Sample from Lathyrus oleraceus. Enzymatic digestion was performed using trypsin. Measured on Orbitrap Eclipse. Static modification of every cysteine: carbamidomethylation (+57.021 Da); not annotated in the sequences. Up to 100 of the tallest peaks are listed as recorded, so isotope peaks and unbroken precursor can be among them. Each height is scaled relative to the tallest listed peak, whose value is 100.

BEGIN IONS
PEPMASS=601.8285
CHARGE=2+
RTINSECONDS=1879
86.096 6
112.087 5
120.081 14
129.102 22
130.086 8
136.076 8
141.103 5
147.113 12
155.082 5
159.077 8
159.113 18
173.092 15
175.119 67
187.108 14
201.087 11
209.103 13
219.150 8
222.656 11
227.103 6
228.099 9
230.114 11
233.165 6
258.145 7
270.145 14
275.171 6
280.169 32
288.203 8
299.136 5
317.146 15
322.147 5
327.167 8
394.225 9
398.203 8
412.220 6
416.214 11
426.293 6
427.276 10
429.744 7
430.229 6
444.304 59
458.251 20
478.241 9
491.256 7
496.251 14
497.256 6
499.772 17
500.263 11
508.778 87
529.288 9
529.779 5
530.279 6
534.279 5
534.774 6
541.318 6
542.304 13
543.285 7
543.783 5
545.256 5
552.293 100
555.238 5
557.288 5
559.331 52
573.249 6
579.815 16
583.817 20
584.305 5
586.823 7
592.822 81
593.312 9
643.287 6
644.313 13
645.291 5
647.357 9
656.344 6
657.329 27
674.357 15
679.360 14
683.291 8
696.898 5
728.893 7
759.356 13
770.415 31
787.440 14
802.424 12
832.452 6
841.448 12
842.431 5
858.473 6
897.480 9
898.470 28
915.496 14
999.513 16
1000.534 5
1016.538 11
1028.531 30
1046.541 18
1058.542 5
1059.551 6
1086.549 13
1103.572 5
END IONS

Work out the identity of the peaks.
552.293: y10++
508.778: y9++
592.822: prec-H2O++
175.119: y1
444.304: y3
559.331: y4
770.415: y6-NH3
1028.531: b10
898.470: y8-NH3
657.329: y5-NH3
458.251: y8++
159.113: a2
499.772: y9-H2O++
999.513: y9-NH3
674.357: y5
317.146: int. STGA
187.108: b2
270.145: b3-H2O
787.440: y6
915.496: y8
759.356: b8
1086.549: y10-NH3
644.313: b7
542.304: y4-NH3
841.448: y7-NH3
500.263: y9-NH3++
1016.538: y9
416.214: b5
230.114: int. TGA
427.276: y3-NH3
529.288: b6
394.225: y6++
593.312: prec-NH3++
897.480: y8-H2O
327.167: b4-H2O
159.077: int. TG
398.203: b5-H2O
429.744: y7++
543.285: y10-H2O++
86.096: immonium L/I
426.293: y3-H2O
541.318: y4-H2O
656.344: y5-H2O
858.473: y7
1103.572: y10
112.087: immonium R-NH3
1000.534: a10
543.783: y10-H2O++ iso1

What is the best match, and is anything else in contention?
- VSTGALDDIRR: 0.99